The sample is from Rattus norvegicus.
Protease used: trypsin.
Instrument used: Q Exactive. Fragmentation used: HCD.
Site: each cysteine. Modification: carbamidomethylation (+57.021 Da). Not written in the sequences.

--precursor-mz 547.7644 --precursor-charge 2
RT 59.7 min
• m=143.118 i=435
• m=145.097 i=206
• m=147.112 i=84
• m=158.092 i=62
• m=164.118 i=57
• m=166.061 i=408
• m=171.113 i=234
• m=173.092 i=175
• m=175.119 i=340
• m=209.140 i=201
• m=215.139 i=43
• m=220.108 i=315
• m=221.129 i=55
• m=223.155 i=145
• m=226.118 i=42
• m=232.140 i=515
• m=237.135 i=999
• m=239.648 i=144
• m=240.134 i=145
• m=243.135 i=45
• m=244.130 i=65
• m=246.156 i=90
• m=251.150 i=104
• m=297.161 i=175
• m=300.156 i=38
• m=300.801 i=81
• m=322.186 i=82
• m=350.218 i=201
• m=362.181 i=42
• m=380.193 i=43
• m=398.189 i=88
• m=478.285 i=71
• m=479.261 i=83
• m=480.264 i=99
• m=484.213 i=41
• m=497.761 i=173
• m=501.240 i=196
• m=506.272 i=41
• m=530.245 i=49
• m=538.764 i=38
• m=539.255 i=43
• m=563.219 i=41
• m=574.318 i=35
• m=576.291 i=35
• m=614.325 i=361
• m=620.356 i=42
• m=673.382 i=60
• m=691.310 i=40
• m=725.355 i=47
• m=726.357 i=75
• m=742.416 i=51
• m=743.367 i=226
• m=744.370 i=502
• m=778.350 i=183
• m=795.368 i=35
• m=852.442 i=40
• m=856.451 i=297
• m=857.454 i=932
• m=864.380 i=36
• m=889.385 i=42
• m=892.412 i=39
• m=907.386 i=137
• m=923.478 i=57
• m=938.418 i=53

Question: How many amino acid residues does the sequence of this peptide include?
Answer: The peptide has 9 residues.

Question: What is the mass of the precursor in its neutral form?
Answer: From (m/z − 1.00728) × 2 we get 1093.514 Da.

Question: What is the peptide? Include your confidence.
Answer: GLESDDRFR [99%]

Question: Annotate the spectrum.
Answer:
| m/z | ion |
|---|---|
| 143.12 | a2+ |
| 158.09 | y1-NH3+ |
| 171.11 | b2+ |
| 175.12 | y1+ |
| 297.16 | y4++ |
| 300.16 | b3+ |
| 322.19 | y2+ |
| 398.19 | y6++ |
| 478.29 | y3+ |
| 538.76 | p-H2O++ |
| 539.26 | p-NH3++ |
| 576.29 | y4-NH3+ |
| 691.31 | y5-NH3+ |
| 778.35 | y6-NH3+ |
| 795.37 | y6+ |
| 907.39 | y7-NH3+ |

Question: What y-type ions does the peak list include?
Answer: y1, y2, y3, y4 and y6.

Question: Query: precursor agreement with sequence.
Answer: With a calculated m/z of 547.7649, the error comes to -0.9 ppm.

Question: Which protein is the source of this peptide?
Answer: Peroxiredoxin-4 (Prdx4, Q9Z0V5), residues 39 to 47.

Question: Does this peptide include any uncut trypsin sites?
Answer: Missed sites: 1, after R7.